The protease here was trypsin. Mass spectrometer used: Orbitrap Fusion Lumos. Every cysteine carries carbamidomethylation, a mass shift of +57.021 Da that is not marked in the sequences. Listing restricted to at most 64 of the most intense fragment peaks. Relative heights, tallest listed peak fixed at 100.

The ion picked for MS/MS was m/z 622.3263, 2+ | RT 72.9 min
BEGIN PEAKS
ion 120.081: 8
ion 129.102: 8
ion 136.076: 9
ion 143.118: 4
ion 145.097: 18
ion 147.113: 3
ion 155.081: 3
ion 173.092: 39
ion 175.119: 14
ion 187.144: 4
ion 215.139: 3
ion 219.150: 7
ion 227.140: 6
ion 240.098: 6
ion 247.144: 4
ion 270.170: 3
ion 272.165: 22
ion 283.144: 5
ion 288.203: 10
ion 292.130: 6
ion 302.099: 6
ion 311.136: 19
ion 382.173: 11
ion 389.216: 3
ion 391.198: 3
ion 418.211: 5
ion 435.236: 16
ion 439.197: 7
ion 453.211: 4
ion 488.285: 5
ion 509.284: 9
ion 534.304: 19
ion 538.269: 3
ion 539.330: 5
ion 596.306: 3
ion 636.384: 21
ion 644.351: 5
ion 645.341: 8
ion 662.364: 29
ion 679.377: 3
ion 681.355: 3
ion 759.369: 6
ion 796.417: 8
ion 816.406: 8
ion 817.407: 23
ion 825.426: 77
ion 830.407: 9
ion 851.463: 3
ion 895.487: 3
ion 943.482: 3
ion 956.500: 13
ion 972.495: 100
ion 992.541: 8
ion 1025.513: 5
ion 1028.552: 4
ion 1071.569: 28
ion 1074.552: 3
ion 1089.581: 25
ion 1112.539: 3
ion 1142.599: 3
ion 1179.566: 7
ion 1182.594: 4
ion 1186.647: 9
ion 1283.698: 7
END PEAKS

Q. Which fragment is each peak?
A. 120.081 (imm. F) | 136.076 (imm. Y) | 145.097 (a2) | 155.081 (b2-H2O) | 173.092 (b2) | 175.119 (y1) | 219.150 (VF-CO internal) | 247.144 (VF internal) | 292.130 (YQ internal) | 391.198 (YQV internal) | 418.211 (y3-NH3) | 435.236 (y3) | 439.197 (FYQ internal) | 534.304 (y4) | 538.269 (VFYQ internal) | 645.341 (y5-NH3) | 662.364 (y5) | 825.426 (y6) | 1071.569 (y8) | 1142.599 (y9)

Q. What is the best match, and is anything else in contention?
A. TAVFYQVYPR (0.99)